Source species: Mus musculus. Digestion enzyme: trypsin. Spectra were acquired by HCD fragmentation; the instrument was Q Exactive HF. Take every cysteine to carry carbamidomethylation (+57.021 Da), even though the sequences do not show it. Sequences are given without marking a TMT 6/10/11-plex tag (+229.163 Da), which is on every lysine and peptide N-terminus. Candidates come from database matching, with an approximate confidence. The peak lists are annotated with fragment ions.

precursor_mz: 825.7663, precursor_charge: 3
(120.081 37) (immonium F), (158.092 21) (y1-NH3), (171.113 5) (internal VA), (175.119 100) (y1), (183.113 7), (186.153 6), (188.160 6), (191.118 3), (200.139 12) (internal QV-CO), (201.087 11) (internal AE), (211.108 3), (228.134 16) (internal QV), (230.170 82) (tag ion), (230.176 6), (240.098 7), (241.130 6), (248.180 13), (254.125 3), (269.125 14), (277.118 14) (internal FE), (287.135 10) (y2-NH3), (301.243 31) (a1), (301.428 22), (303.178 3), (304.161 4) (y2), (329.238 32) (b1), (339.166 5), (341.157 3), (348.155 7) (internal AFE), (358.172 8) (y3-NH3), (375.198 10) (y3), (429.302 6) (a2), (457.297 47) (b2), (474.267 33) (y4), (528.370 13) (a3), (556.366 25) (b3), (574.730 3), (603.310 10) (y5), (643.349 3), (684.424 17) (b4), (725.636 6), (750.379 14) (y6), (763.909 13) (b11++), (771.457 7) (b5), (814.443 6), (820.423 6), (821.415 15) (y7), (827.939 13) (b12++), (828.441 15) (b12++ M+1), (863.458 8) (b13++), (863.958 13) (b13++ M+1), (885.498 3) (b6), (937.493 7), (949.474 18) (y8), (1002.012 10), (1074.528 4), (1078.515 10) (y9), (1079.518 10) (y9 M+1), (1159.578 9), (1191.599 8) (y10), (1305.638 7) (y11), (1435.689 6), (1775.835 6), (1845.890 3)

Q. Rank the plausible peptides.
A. VQVQSNRENLEQAFEVAER
Reliability: high, 99%
Other possibilities: none

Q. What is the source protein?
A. Microtubule-actin cross-linking factor 1, isoforms 1/2/3/4 (Macf1, Q9QXZ0), residues 246 to 264.